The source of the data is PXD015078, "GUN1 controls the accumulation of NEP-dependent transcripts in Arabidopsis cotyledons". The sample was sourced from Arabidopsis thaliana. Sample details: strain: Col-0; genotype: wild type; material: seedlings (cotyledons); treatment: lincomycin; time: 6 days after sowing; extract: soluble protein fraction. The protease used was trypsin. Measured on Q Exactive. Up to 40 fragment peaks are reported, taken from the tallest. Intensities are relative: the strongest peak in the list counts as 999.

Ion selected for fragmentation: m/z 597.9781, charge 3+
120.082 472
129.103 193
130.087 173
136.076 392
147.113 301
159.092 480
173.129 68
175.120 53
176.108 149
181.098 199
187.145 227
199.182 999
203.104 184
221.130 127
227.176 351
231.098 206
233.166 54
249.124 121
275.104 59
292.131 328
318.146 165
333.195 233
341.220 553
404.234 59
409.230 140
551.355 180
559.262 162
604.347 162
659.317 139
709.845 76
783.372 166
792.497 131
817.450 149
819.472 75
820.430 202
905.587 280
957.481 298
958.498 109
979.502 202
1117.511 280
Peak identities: y1 +K = 147.113, y2 +W = 333.195, y3 +A = 404.234, y5 +LS = 604.347, y7 +TD = 820.430, y8 +H = 957.481, y9 +C[Carbamidomethyl] = 1117.511, y9^2+ = 559.262, y11^2+ +SI = 659.317, y12^2+ +T = 709.845, y13^2+ +F = 783.372, b2 +IL = 227.176, y1-18 = 129.103, y1-17 = 130.087, a2 = 199.182, int. FT-28 = 221.130, int. FT = 249.124, immonium F = 120.082, immonium W = 159.092
Leading candidate: ILFTSIC[Carbamidomethyl]HTDLSAWK (confidence 0.99)
PTMs: carbamidomethylation on C7 | Theoretical neutral mass: 1790.9025 Da | Explained intensity: 56% | Bond coverage: 10 of 14 | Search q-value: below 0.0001 | Measured neutral mass: 1790.912 Da